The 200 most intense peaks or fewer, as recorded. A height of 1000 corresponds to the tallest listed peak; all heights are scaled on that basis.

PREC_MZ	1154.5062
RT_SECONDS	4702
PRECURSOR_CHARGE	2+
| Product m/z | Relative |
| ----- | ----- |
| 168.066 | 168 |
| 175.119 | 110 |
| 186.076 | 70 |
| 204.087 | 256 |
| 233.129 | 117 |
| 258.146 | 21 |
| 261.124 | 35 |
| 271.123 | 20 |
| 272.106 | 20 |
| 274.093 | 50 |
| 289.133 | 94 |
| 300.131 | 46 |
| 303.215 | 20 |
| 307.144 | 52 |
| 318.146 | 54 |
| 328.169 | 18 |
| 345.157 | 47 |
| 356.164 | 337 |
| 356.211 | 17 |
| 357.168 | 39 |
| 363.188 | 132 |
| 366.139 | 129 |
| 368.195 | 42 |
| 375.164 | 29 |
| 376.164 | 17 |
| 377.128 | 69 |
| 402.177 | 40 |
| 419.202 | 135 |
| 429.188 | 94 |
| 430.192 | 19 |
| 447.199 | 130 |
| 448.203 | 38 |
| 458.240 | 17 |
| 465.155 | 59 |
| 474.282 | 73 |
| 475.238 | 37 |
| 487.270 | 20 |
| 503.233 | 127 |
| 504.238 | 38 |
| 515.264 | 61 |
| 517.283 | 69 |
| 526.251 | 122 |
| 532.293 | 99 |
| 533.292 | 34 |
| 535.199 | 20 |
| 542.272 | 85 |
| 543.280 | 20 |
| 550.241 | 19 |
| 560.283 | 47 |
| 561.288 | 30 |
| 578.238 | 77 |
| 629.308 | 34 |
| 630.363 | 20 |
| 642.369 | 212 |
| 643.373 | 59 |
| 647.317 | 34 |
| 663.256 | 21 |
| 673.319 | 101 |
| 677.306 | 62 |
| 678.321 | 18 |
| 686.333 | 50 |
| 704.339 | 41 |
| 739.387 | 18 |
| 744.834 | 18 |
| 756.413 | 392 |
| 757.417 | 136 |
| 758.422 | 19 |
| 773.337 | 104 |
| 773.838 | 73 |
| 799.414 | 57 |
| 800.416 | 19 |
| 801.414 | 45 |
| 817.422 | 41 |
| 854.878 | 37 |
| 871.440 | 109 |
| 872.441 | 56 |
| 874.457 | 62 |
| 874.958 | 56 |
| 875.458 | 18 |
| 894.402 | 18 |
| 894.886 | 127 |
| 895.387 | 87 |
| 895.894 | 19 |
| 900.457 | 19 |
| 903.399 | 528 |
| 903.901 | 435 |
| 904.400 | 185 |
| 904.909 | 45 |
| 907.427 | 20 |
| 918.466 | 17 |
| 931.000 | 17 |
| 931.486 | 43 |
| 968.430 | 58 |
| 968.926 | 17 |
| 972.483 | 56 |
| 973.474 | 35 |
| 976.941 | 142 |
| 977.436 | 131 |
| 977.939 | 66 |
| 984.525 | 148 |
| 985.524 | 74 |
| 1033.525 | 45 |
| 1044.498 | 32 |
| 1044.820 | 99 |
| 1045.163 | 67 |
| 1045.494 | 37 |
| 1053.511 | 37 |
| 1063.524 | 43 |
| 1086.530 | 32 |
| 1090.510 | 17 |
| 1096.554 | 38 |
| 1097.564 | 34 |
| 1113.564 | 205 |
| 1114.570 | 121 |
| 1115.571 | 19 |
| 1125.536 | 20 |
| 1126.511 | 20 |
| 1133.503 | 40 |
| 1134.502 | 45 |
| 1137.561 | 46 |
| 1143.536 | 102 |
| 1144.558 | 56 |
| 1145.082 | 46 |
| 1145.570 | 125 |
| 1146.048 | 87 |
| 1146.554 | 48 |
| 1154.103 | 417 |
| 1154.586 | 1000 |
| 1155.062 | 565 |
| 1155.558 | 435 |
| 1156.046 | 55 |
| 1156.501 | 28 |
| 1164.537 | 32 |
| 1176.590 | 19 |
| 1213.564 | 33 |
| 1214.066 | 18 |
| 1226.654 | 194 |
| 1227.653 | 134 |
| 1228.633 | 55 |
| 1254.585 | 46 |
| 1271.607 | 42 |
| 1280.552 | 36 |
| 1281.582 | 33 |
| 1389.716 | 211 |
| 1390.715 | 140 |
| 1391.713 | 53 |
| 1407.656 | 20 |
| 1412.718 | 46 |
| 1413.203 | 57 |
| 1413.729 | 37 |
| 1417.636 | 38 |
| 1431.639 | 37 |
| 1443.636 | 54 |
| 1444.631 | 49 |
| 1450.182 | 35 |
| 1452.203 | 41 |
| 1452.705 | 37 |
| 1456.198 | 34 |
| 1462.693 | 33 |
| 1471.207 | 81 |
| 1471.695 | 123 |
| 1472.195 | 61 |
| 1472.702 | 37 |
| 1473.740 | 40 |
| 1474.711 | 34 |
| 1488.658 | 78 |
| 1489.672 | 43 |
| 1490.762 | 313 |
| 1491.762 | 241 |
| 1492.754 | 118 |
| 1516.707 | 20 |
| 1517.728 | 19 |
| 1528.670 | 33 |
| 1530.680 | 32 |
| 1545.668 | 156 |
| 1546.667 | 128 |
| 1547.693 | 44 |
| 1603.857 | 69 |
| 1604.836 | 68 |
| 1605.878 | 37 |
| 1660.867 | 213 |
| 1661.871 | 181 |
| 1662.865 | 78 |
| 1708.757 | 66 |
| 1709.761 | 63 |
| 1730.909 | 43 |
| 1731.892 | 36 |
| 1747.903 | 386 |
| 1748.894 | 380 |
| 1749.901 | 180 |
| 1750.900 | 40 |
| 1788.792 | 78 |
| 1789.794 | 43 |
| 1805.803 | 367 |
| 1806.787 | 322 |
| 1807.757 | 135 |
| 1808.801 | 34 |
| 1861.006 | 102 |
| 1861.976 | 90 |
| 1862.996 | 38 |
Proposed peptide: not identified
Precursor neutral mass: 2306.998 Da

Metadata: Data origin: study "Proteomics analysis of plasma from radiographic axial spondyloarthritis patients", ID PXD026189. Source organism: Homo sapiens. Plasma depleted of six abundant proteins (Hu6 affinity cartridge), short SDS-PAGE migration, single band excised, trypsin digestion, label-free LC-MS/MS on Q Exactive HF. Experimental condition: material: depleted plasma; treatment: adalimumab; clinical group: axial spondyloarthritis, responder. The protease here was trypsin. What were the spectra measured on? Q Exactive HF.